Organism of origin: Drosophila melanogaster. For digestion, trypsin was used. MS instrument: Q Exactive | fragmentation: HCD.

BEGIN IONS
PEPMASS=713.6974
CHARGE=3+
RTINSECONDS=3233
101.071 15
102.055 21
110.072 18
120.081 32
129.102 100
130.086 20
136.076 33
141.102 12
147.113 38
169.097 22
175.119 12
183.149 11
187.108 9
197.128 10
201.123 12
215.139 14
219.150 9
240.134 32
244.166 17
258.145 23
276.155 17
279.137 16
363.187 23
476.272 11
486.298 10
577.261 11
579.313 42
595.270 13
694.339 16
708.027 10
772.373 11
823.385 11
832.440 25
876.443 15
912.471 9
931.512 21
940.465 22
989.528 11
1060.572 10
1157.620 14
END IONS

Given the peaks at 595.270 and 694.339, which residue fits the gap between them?
Measured gap 99.069 versus residue mass 99.068: a match to valine (V).

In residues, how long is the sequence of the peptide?
Residues: 18.

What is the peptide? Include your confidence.
(-17.03)-QPEKEVEEQKVEQVLSEK (confidence 0.99)

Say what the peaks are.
{"101.071": "immonium Q", "102.055": "immonium E", "129.102": "y1-H2O", "130.086": "y1-NH3", "147.113": "y1", "258.145": "y2-H2O", "276.155": "y2", "363.187": "y3", "476.272": "y4", "577.261": "b5-H2O", "595.270": "b5", "694.339": "b6", "708.027": "precursor-NH3+++", "823.385": "b7", "832.440": "y7", "931.512": "y8"}

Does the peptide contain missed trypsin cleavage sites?
2 skipped, after K4 and K10.

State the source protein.
ATP-binding cassette sub-family F member 1 (Dmel\CG1703, Q9VYW4), residues 228 to 245 (shared; other genes: 1).

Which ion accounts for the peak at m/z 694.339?
For m/z 694.339, the assignment is b6: the first 6 residues (QPEKEV), charge 1+.